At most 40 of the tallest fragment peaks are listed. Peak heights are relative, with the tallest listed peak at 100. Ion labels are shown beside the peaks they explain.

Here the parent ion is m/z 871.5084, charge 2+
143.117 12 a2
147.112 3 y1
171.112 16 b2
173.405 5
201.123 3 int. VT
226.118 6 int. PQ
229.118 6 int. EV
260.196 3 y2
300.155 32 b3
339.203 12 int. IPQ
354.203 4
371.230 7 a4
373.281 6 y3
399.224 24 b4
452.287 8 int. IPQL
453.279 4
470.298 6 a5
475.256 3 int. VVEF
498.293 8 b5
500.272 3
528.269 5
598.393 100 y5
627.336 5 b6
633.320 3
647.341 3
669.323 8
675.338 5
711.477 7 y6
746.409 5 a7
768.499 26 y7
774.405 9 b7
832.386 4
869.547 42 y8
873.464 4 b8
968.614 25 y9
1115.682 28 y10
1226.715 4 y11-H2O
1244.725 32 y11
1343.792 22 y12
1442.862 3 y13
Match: GIEVVEFVTGIPQLLK
Confidence in the match: very strong, 99%
Mods: none
Molecular formula: C82H136N18O23
Theoretical neutral mass: 1741.0026 Da
Share of listed intensity explained: 91%
Bonds covered: 13 of 15
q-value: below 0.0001
Protein match: methylmalonate-semialdehyde dehydrogenase (CoA acylating) (bauC, A0A0D8FXH6)
Residues: 106-121

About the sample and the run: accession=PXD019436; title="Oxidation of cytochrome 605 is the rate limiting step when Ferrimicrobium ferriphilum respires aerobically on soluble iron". The sample analysed here came from Ferrimicrobium acidiphilum DSM 19497. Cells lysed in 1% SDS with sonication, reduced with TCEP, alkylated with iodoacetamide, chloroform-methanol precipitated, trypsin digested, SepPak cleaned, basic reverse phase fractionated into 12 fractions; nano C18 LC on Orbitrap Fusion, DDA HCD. The sample: strain: DSM 19497; material: cells. For digestion, trypsin was used. Instrument: Orbitrap Fusion (fragmentation by HCD).